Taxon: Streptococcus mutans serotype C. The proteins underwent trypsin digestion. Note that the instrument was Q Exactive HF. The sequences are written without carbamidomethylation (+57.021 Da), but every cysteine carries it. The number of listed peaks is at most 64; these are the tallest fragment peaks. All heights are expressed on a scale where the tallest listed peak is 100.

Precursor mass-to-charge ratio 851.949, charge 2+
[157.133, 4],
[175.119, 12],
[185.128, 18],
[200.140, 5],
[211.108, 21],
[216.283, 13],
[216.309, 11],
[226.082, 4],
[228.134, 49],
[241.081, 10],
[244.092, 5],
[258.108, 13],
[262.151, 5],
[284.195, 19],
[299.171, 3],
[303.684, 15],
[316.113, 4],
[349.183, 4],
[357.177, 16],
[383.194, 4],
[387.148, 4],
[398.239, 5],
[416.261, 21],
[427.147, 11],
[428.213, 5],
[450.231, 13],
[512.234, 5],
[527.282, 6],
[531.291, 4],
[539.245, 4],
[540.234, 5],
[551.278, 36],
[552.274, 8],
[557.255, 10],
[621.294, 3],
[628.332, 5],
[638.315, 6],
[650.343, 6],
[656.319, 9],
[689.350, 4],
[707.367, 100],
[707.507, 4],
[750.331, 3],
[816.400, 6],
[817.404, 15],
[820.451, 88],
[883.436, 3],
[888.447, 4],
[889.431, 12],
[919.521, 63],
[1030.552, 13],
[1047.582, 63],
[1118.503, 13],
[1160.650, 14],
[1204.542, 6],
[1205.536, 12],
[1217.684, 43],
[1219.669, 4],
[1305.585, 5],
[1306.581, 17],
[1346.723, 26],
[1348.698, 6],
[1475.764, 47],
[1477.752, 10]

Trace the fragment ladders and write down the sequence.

The neutral mass of the precursor (m/z 851.949, 2+) is 1701.883 Da.

y ladder as read from the C-terminus, with water plus a proton (19.018) as the base:
y1 175.119: +156.101 = R
y2 262.151: +87.032 = S
y3 349.183: +87.032 = S
y4 450.231: +101.048 = T
y5 551.278: +101.047 = T
y6 650.343: +99.065 = V
y7 707.367: +57.024 = G
y8 820.451: +113.084 = L/I
y9 919.521: +99.070 = V
y10 1047.582: +128.061 = Q
y12 1217.684: +170.102 = a gap (could be A + V, or G + L/I, in either order)
y13 1346.723: +129.039 = E
y14 1475.764: +129.041 = E
Last y -> MH+ (whole peptide): 227.13 = a gap (could be A + R, or L/I + N, or Q + V, in either order)

With a proton (1.007) as the starting point, the b ladder from the N-terminus reads:
b2 228.134: +227.127 = a gap (could be A + R, or L/I + N, or Q + V, in either order)
b3 357.177: +129.043 = E
b? 656.319: +299.142 = a gap, left open

So far the sequence reads <gap 227.127>EE<gap 170.102>QVLGVTTSSR, with masses in place of the unread parts. Each L may be isoleucine.

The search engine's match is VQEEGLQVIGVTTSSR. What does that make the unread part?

227.127 = VQ (calculated 227.127)
170.102 = GL (calculated 170.106)
The peptide's calculated mass is 1701.890 Da.

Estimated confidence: 99%
Labelled peaks:
mz,ion
707.367,y7
820.451,y8
919.521,y9
1047.582,y10
228.134,b2
1475.764,y14
1217.684,y12
551.278,y5
1346.723,y13
211.108,b2-NH3
357.177,b3
450.231,y4
258.108,int(QE)
1030.552,y10-NH3
175.119,y1
656.319,b6
650.343,y6
638.315,b6-H2O
628.332,a6
262.151,y2
428.213,int(EGLQ)
200.140,a2
398.239,int(GLQV)
316.113,int(EEG)
349.183,y3
689.350,y7-H2O
387.148,int(QEE)
299.171,int(GLQ)